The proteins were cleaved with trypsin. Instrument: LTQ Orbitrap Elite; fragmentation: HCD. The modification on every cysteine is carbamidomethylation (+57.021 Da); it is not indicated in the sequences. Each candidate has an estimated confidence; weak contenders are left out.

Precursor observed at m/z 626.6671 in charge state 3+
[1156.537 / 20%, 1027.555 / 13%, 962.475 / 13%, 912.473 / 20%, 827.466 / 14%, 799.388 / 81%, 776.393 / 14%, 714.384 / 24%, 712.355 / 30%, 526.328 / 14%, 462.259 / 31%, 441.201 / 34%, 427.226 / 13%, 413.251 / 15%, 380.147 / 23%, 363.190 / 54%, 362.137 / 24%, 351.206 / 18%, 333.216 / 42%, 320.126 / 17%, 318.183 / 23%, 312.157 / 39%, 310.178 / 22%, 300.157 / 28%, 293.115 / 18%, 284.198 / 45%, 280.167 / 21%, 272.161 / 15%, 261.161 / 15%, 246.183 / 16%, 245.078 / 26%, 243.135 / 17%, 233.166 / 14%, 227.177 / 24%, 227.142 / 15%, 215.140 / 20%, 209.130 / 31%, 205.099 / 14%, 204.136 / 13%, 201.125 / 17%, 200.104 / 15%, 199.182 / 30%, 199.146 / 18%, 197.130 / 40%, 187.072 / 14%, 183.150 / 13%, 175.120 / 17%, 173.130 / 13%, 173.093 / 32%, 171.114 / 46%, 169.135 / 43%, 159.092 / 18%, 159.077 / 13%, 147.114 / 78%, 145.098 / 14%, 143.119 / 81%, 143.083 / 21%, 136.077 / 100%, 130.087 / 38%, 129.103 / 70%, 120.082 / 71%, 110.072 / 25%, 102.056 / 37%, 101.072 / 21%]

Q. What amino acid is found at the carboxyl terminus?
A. Lysine (K).

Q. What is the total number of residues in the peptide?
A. Length: 17 residues.

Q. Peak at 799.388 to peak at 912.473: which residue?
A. Peak-to-peak difference 113.085; matches leucine or isoleucine (L/I), residue mass 113.084.

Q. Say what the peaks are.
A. 102.056 = Imm-E, 129.103 = y1-H2O, 130.087 = y1-NH3, 136.077 = Imm-Y, 143.119 = a2, 147.114 = y1, 171.114 = b2, 173.093 = y3-H2O 2+, 284.198 = b3, 312.157 = internal PVD, 363.190 = y3, 441.201 = internal EPVD, 462.259 = y4, 526.328 = b5, 712.355 = y6, 799.388 = y7, 912.473 = y8, 1156.537 = y10

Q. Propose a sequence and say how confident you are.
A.
- GIILEPVDEISSYVSEK, probability 99%

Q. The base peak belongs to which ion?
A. At m/z 136.077: Imm-Y, corresponding to the immonium ion of tyrosine.

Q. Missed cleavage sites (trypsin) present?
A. There are none.

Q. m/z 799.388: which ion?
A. The peak at m/z 799.388 is y7: the last 7 residues (SSYVSEK), charge 1+.